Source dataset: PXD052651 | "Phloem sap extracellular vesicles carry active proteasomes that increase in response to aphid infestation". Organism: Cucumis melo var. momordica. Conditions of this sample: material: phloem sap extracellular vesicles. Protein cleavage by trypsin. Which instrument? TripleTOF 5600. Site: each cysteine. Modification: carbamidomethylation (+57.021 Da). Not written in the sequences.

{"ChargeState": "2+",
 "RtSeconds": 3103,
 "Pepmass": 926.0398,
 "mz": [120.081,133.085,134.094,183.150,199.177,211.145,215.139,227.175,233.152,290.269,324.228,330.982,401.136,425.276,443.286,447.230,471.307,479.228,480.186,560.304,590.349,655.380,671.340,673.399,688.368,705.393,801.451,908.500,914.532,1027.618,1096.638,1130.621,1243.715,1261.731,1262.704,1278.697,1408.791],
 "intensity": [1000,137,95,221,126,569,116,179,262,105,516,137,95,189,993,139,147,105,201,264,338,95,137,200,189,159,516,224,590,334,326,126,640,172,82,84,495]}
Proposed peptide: ILEGFLQLISFFPLLT
P(correct): 0.99
Elemental formula: C93H143N17O22 | Precursor error: +3.1 ppm | Bonds covered: 9 of 15 | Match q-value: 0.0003 | Source protein: Cysteine proteinase inhibitor 5-like (E6C27_scaffold529G00310, A0A5A7TBL3) | Protein positions: 79-94 | Precursor neutral mass: 1850.065 Da | Residues the ladder does not order: E3-F5, S10-F11, P13-L14, L15-T16
Annotated peaks:
* 120.081 = immonium F
* 443.286 = y4
* 1243.715 = b11-H2O
* 914.532 = b8
* 211.145 = int PL
* 324.228 = int PLL
* 801.451 = b7
* 1408.791 = b12
* 590.349 = y5
* 1027.618 = b9
* 1096.638 = b10-H2O
* 560.304 = b5
* 233.152 = y2
* 183.150 = int PL-CO
* 673.399 = b6
* 425.276 = y4-H2O
* 227.175 = b2
* 1261.731 = b11
* 199.177 = a2
* 215.139 = y2-H2O
* 479.228 = int SFFP
* 655.380 = b6-H2O